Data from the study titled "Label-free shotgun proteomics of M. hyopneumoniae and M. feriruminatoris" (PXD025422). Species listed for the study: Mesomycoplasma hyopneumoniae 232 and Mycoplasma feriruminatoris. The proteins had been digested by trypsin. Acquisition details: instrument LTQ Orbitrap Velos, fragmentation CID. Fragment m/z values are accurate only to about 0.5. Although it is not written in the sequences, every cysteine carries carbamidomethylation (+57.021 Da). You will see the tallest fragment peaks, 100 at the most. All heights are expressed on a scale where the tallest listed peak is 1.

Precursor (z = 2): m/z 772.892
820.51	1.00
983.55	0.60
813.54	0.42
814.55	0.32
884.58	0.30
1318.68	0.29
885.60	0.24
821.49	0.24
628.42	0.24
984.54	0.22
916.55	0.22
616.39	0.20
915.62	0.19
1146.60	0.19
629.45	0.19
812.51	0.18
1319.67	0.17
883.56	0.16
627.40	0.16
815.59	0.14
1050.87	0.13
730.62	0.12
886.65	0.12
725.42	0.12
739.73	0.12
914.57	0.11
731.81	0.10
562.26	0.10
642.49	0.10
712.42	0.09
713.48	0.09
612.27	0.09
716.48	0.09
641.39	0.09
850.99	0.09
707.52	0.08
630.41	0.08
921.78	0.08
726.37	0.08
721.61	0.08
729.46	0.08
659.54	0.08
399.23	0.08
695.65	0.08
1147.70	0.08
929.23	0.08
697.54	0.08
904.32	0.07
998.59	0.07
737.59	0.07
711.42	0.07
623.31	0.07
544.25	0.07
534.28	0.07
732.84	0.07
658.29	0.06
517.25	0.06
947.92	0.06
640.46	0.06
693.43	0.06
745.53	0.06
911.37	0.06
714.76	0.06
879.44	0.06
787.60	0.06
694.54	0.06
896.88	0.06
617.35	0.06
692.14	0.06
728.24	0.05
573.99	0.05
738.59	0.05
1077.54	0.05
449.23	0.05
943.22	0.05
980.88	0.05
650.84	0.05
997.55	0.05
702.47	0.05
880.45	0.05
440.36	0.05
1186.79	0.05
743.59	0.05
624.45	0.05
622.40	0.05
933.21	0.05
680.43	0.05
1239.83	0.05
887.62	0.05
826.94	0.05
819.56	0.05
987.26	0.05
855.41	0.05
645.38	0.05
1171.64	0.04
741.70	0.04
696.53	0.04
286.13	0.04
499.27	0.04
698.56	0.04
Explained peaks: 616.39 y5+; 820.51 y7+; 983.55 y8+; 1146.60 y9+; 1318.68 y11+; 716.48 y12++; 399.23 b4+; 562.26 b5+; 725.42 b6+; 1171.64 b10+; 544.25 b5-H2O+; 534.28 a5+; 707.52 y12-H2O++ or b6-H2O+; 617.35 y5+ 13C; 821.49 y7+ 13C; 984.54 y8+ 13C; 1147.70 y9+ 13C; 1319.67 y11+ 13C
Match: LLGDYYGFNQNIK
How sure: secure
Formula: C72H105N17O21
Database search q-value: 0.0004
From protein: DUF31 domain-containing protein (mhp650, Q5ZZQ7)
Location: 485-497
Species: Mesomycoplasma hyopneumoniae